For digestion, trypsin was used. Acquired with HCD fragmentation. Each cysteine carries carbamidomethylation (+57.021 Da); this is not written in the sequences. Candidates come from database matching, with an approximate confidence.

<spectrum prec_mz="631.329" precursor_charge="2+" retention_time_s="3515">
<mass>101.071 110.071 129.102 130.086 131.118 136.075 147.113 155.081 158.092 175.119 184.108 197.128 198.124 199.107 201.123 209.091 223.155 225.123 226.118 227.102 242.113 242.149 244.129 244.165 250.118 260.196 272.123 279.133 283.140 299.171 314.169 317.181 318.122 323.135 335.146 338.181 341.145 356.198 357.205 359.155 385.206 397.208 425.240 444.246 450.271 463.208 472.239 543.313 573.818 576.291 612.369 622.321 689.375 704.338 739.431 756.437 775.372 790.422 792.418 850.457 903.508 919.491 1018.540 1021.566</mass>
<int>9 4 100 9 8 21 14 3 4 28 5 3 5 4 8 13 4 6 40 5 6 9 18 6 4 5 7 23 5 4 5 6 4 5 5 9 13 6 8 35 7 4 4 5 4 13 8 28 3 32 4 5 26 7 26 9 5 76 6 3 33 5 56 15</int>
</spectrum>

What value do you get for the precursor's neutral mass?
1260.643 Da, from (m/z − 1.00728) × 2.

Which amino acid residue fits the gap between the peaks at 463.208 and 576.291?
The match is leucine or isoleucine (L/I): gap 113.083, residue mass 113.084.

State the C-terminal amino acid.
Arginine, symbol R.

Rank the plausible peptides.
  DKDITILQCR [fairly confident]

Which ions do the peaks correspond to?
y1 = 175.12, y2 = 335.15, y3 = 463.21, y4 = 576.29, y5 = 689.38, y6 = 790.42, y7 = 903.51, y8 = 1018.54, y9(2+) = 573.82, b2 = 244.13, b3 = 359.16, b4 = 472.24, y1-NH3 = 158.09, y2-NH3 = 318.12, b2-H2O = 226.12, b2-NH3 = 227.10, b3-H2O = 341.15, a4 = 444.25, parent-H2O(2+) = 622.32, internal LQ = 242.15, Q immonium = 101.07

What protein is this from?
Polyamine-modulated factor 1-binding protein 1 (PMFBP1, Q8TBY8), residues 372 to 381.